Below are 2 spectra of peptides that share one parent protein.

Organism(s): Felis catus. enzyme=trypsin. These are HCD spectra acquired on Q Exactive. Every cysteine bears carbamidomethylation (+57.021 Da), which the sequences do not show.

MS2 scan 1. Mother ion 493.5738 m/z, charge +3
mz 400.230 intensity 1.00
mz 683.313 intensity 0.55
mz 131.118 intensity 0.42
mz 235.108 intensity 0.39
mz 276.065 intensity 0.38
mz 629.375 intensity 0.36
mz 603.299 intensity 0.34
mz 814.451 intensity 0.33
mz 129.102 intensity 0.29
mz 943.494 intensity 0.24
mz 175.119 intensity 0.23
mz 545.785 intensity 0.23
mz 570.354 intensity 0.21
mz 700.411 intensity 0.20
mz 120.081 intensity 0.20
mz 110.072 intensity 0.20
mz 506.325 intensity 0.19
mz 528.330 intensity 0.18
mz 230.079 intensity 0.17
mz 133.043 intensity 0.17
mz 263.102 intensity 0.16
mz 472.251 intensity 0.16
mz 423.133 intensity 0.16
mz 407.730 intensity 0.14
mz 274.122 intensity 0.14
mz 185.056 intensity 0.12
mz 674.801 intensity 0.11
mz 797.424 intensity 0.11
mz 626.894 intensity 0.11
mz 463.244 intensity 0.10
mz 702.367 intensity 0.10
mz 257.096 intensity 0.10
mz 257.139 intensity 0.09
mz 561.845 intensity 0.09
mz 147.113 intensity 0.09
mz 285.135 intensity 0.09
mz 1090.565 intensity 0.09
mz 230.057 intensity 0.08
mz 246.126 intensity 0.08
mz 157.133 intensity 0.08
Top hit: ICDFENATKPQR [very strong]
Peak assignments:
175.119 → y(1)
400.230 → y(3)
528.330 → y(4)
629.375 → y(5)
700.411 → y(6)
814.451 → y(7)
407.730 → y(7) 2+
943.494 → y(8)
472.251 → y(8) 2+
1090.565 → y(9)
545.785 → y(9) 2+
603.299 → y(10) 2+
683.313 → y(11) 2+
274.122 → b(2)
797.424 → y(7)-NH3
463.244 → y(8)-H2O 2+
674.801 → y(11)-NH3 2+
246.126 → a(2)
235.108 → internal-DF-CO
263.102 → internal-DF
276.065 → internal-CD
423.133 → internal-CDF
120.081 → F immonium
133.043 → C(cam) immonium

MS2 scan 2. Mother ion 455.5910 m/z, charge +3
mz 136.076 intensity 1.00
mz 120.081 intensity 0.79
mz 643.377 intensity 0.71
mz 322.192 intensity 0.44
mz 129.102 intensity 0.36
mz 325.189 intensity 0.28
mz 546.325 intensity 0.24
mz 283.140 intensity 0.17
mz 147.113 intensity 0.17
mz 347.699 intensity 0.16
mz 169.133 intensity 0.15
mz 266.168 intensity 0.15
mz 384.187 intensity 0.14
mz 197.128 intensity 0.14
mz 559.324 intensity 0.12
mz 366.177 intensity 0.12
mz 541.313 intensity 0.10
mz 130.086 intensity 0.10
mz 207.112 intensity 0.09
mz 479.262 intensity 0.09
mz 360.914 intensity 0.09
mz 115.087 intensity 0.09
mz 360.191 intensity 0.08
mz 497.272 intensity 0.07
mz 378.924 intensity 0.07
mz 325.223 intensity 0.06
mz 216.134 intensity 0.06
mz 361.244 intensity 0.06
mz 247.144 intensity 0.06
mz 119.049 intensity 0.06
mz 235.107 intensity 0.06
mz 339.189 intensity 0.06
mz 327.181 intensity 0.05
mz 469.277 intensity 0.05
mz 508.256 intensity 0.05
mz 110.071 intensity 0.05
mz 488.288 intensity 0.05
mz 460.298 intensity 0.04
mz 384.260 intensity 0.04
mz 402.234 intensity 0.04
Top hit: FSKPVYPGQTIK [very strong]
Peak assignments:
147.113 → y(1)
361.244 → y(3)
546.325 → y(5)
643.377 → y(6)
322.192 → y(6) 2+
235.107 → b(2)
559.324 → b(5)
129.102 → y(1)-H2O
130.086 → y(1)-NH3
541.313 → b(5)-H2O
207.112 → a(2)
169.133 → internal-PV-CO
197.128 → internal-PV
216.134 → internal-SK
283.140 → internal-PGQ
325.223 → internal-KPV
360.191 → internal-PVY
384.187 → internal-PGQT
488.288 → internal-KPVY
497.272 → internal-PGQTI
120.081 → F immonium
136.076 → Y immonium

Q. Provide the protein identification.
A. Hydroxysteroid 17-beta dehydrogenase 4 (HSD17B4, A0ABI7YI61).

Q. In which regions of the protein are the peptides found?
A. ICDFENATKPQR (305-316), FSKPVYPGQTIK (592-603).

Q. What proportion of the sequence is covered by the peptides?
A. covered=24; length=765 residues; coverage=3%